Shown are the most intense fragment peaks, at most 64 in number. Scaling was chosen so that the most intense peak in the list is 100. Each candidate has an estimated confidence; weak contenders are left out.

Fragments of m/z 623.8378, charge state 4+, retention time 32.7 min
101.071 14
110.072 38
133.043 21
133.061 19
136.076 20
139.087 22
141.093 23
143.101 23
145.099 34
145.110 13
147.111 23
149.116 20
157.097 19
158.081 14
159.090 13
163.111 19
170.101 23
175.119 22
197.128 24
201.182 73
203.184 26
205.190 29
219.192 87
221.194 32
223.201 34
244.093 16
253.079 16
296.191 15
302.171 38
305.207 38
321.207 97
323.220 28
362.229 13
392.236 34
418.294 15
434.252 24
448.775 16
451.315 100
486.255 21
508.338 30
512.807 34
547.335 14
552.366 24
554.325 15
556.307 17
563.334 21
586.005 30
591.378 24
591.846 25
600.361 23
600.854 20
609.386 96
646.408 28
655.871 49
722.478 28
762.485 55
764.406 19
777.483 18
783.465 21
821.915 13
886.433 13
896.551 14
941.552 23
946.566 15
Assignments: y(1) = 451.315 | y(3) = 609.386 | b(9)++ = 655.871 | Imm-H = 110.072 | b(4)++ = 392.236 | b(6)++ = 512.807 | y(4) = 722.478 | b(3) = 646.408 | b(8)++ = 591.846 | y(3)-H2O = 591.378 | b(1) = 434.252 | y(2) = 552.366 | b(7)++ = 563.334 | b(4) = 783.465 | Imm-C(cam) = 133.043 | b(11)++ = 764.406 | b(5)++ = 448.775 | b(7)-H2O++ = 554.325 | y(3)-H2O++ = 296.191 | b(2) = 547.335 | Imm-Q = 101.071 | b(5) = 896.551 | b(12)++ = 821.915
Proposed sequence: [iTRAQ8plex]-EIVHIQTGQC[Carbamidomethyl]GN[Deamidated]QIGTK[iTRAQ8plex] (prob. 85%); alternatively [iTRAQ8plex]-EIVHIQTGQC[Carbamidomethyl]GNQ[Deamidated]IGTK[iTRAQ8plex] (prob. 5%); alternatively [iTRAQ8plex]-EIVHIQTGQC[Carbamidomethyl]GNQIGTK[iTRAQ8plex] with an M+1 precursor (prob. 5%)
Mods: an iTRAQ 8-plex tag on the N-terminus, carbamidomethylation on C10, deamidation on N12 and an iTRAQ 8-plex tag on K17; Chemical formula: C92[13C]14H178N30[15N]2O34S; Theoretical neutral mass: 2491.3314 Da; Precursor error: -3.7 ppm; Bonds covered: 15 of 16; Stretches of unproven order: C10-G11

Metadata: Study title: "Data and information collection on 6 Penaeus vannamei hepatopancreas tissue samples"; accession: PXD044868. The biological source of the sample is Penaeus vannamei. Sample details: material: hepatopancreas; treatment: white spot syndrome virus infection; time: 12 h post infection. Cleaved with trypsin. Mass spectrometer: Q Exactive HF.